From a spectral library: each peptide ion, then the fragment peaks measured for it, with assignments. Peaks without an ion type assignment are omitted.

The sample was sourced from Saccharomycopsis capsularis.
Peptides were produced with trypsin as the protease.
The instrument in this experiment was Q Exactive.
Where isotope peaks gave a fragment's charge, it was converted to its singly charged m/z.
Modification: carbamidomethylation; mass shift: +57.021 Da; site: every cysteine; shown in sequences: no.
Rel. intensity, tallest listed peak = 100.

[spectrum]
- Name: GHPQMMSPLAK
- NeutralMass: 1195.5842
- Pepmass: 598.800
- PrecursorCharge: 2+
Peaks
110.071 [13%] = imm H
129.102 [25%] = y1-H2O
130.086 [13%] = y1-NH3
147.112 [23%] = y1
167.092 [45%] = a2
195.087 [100%] = b2
218.149 [15%] = y2
226.118 [34%] = internal PQ
428.287 [20%] = y4
515.317 [8%] = y5
777.392 [12%] = y7
1002.503 [55%] = y9
1050.482 [15%] = b10
1196.594 [36%] = p
Confidence in the match: 0.99